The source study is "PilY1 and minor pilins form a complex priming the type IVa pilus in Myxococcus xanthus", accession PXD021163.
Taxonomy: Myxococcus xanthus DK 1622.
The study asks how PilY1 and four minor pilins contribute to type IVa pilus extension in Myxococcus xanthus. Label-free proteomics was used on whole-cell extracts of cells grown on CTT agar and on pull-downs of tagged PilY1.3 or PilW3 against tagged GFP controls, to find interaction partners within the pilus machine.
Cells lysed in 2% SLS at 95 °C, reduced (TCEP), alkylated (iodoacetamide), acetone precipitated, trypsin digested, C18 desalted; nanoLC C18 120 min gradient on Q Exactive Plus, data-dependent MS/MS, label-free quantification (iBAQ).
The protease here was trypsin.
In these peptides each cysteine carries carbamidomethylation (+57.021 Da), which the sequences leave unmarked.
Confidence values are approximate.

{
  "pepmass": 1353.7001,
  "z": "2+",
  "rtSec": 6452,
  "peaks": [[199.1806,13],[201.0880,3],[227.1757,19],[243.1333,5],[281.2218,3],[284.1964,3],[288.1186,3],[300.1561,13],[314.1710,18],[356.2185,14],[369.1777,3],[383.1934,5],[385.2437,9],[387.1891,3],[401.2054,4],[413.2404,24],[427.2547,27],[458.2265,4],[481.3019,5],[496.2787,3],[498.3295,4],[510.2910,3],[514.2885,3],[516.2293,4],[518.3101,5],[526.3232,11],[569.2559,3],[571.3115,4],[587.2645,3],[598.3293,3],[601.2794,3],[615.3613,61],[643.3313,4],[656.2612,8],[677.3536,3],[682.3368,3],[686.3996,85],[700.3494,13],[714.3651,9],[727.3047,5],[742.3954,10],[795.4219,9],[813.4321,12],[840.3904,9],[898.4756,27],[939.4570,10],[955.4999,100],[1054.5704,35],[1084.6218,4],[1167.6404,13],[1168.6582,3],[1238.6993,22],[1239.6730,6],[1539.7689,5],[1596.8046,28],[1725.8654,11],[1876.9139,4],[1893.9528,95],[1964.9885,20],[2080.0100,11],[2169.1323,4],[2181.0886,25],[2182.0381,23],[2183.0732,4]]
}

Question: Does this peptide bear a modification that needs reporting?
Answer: No, none.

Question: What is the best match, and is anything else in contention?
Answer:
1. ILEAVTDAPAEGWDALVGPDAPPFVR (confident, 99%)

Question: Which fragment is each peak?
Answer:
* 199.1806 = a2
* 201.0880 = internal-EA
* 227.1757 = b2
* 243.1333 = internal-LE
* 284.1964 = internal-ALV
* 288.1186 = internal-TDA
* 300.1561 = internal-EAV
* 314.1710 = internal-LEA
* 356.2185 = b3
* 369.1777 = internal-APAE
* 387.1891 = internal-AVTD
* 401.2054 = internal-EAVT
* 413.2404 = internal-LEAV
* 427.2547 = b4
* 498.3295 = a5
* 518.3101 = y4
* 526.3232 = b5
* 598.3293 = y5-NH3
* 615.3613 = y5
* 677.3536 = y13 2+
* 686.3996 = y6
* 742.3954 = b7
* 795.4219 = b8-H2O
* 813.4321 = b8
* 898.4756 = y8
* 955.4999 = y9
* 1054.5704 = y10
* 1167.6404 = y11
* 1238.6993 = y12
* 1596.8046 = y15
* 1725.8654 = y16
* 1876.9139 = y18-NH3
* 1893.9528 = y18
* 1964.9885 = y19
* 2080.0100 = y20
* 2181.0886 = y21

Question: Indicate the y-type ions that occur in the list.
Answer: y4, y5, y6, y8, y9, y10, y11, y12, y13, y15, y16, y18, y19, y20 and y21.

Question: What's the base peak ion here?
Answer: m/z 955.4999 corresponds to y9, i.e. the last 9 residues (GPDAPPFVR), charge 1+.